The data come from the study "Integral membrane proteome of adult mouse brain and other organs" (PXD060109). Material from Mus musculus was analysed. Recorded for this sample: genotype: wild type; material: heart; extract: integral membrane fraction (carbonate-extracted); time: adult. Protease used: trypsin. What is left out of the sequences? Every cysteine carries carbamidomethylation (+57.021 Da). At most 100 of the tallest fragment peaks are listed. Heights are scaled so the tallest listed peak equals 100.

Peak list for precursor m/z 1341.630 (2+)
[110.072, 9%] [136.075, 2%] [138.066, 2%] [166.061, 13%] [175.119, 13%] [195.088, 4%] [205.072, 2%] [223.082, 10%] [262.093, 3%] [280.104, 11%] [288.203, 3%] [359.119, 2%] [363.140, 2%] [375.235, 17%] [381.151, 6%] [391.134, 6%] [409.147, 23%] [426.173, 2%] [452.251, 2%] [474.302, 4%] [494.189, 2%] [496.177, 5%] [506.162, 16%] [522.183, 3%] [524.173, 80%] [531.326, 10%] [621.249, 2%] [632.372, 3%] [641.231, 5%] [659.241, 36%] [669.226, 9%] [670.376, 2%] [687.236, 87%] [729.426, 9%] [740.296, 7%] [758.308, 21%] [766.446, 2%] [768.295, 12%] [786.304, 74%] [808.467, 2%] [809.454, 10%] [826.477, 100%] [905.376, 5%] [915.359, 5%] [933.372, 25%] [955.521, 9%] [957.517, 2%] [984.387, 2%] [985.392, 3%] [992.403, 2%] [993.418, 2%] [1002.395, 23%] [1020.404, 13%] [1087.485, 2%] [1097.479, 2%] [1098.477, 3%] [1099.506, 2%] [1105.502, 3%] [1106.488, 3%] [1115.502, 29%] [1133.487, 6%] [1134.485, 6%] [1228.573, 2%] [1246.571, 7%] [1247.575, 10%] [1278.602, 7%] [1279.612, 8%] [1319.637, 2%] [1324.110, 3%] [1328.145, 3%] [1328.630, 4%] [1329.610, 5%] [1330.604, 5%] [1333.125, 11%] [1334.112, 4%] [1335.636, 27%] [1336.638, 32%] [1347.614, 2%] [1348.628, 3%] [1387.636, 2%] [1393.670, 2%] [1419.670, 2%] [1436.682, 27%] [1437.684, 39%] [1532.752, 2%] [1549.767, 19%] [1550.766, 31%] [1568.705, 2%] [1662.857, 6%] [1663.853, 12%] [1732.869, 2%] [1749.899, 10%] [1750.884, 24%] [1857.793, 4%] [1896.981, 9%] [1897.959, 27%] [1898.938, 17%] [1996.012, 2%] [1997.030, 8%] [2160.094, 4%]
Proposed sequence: [+27.9949]-HGGEDYVFSLLTGYCEPPTGVSLR (prob. 0.90)
Modified residues: formylation on the N-terminus
Elemental formula: C119H176N30O39S
Theoretical neutral mass: 2681.2432 Da
Intensity explained: 81%
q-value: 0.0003
Protein's organism: Mus musculus
Neutral mass: 2681.245 Da
Fragment ions: {"110.07": "immonium H", "136.08": "immonium Y", "138.07": "a1", "166.06": "b1", "175.12": "y1", "195.09": "a2", "205.07": "b2-H2O", "223.08": "b2", "262.09": "b3-H2O", "280.10": "b3", "288.20": "y2", "359.12": "GGED internal", "375.24": "y3", "381.15": "a4", "391.13": "b4-H2O", "409.15": "b4", "452.25": "PPTGV internal", "474.30": "y4", "496.18": "a5", "506.16": "b5-H2O", "524.17": "b5", "531.33": "y5", "632.37": "y6", "659.24": "a6", "669.23": "b6-H2O", "687.24": "b6", "729.43": "y7", "758.31": "a7", "768.30": "b7-H2O", "786.30": "b7", "808.47": "y8-H2O", "809.45": "y8-NH3", "826.48": "y8", "905.38": "a8", "915.36": "b8-H2O", "933.37": "b8", "955.52": "y9", "1002.40": "b9-H2O", "1020.40": "b9", "1133.49": "b10", "1134.49": "b10 iso1", "1228.57": "b11-H2O", "1246.57": "b11", "1247.58": "b11 iso1", "1278.60": "y11", "1279.61": "y11 iso1", "1329.61": "b12-H2O", "1330.60": "b12-H2O iso1", "1333.13": "parent-NH3++", "1335.64": "y12", "1336.64": "y12 iso1", "1347.61": "b12", "1436.68": "y13", "1437.68": "y13 iso1", "1532.75": "y14-NH3", "1549.77": "y14", "1550.77": "y14 iso1", "1662.86": "y15", "1732.87": "y16-NH3", "1996.01": "y18"}